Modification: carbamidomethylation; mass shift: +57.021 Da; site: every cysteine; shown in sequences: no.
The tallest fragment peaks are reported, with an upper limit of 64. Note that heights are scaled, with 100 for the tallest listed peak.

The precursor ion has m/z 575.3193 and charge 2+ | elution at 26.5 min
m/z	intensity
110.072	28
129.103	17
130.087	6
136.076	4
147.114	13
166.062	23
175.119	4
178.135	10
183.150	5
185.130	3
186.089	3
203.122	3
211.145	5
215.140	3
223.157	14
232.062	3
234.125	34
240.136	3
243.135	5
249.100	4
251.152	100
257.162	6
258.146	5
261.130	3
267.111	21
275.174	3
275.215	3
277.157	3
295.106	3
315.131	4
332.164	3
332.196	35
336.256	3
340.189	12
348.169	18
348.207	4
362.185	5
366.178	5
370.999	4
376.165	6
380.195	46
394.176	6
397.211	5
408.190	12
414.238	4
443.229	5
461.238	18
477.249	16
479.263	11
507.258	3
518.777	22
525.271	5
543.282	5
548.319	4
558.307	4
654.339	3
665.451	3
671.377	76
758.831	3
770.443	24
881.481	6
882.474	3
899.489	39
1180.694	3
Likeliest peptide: LHEVPIEGQK
Conf.: almost certain, 99%
PTMs: none
Elemental formula: C51H84N14O16
Theoretical neutral mass: 1148.6190 Da
Explained intensity: 76%
Bond coverage: 8 of 9
Protein match: Krev interaction trapped protein 1 (KRIT1, O00522)
Taxon: Homo sapiens
Labelled peaks:
110.072	28	immonium H
129.103	17	y1-H2O
130.087	6	y1-NH3
136.076	4	n/a
147.114	13	y1
166.062	23	n/a
175.119	4	n/a
178.135	10	n/a
183.150	5	internal PI-CO
185.130	3	n/a
186.089	3	internal GQ
203.122	3	n/a
211.145	5	internal PI
215.140	3	internal IE-CO
223.157	14	a2
232.062	3	n/a
234.125	34	n/a
240.136	3	n/a
243.135	5	internal IE
249.100	4	internal HE-H2O
251.152	100	b2
257.162	6	y2-H2O
258.146	5	y2-NH3
261.130	3	n/a
267.111	21	internal HE
275.174	3	y2
275.215	3	n/a
277.157	3	n/a
295.106	3	n/a
315.131	4	internal EGQ
332.164	3	n/a
332.196	35	y3
336.256	3	n/a
340.189	12	internal PIE
348.169	18	internal HEV-H2O
348.207	4	n/a
362.185	5	b3-H2O
366.178	5	internal HEV
370.999	4	n/a
376.165	6	n/a
380.195	46	b3
394.176	6	n/a
397.211	5	internal PIEG
408.190	12	n/a
414.238	4	n/a
443.229	5	y4-H2O
461.238	18	y4
477.249	16	n/a
479.263	11	b4
507.258	3	n/a
518.777	22	y9++
525.271	5	internal PIEGQ
543.282	5	n/a
548.319	4	n/a
558.307	4	b5-H2O
654.339	3	n/a
665.451	3	n/a
671.377	76	y6
758.831	3	n/a
770.443	24	y7
881.481	6	y8-H2O
882.474	3	n/a
899.489	39	y8
1180.694	3	n/a

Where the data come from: Species: Homo sapiens. Dissociation method: HCD.